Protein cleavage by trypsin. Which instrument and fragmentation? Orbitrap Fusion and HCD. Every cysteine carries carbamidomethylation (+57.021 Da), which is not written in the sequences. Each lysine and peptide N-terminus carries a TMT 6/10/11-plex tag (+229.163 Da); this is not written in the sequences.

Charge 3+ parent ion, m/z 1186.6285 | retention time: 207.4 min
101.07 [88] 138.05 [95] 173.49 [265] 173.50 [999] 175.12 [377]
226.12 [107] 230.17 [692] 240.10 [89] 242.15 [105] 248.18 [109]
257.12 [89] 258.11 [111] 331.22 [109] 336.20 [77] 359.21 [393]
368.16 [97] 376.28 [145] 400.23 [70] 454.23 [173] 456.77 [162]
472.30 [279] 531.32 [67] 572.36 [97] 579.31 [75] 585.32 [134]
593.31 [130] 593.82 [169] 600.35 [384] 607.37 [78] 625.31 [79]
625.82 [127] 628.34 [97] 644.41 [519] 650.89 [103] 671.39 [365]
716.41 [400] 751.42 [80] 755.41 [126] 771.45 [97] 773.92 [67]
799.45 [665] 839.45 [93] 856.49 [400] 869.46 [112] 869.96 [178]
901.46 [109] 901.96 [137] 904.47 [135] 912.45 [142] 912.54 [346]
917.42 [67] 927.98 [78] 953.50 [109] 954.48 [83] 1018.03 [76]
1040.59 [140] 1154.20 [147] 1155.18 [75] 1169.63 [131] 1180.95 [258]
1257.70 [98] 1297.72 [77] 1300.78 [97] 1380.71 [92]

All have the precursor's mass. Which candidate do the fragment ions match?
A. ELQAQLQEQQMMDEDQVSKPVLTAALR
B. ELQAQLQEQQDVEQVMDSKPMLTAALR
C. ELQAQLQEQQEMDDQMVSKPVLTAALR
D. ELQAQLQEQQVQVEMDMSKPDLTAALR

D = ELQAQLQEQQVQVEMDMSKPDLTAALR. The b and y ion matches total 12 for A, 13 for B, 12 for C and 19 for D.

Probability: 0.99
Identified fragments: 101.07 is immonium Q, 175.12 is y1, 230.17 is intact tag, 240.10 is internal-QE-H2O, 242.15 is internal-LQ, 257.12 is internal-QQ, 258.11 is internal-QE, 331.22 is a1, 359.21 is b1, 472.30 is b2, 531.32 is y5, 572.36 is a3, 600.35 is b3, 607.37 is y9++, 644.41 is y6, 650.89 is y10++, 671.39 is b4, 716.41 is y11++, 771.45 is a5, 773.92 is y12++, 799.45 is b5, 839.45 is y13++, 856.49 is y8, 912.54 is b6, 953.50 is y15++, 1040.59 is b7, 1169.63 is b8, 1180.95 is prec-NH3+++, 1300.78 is y10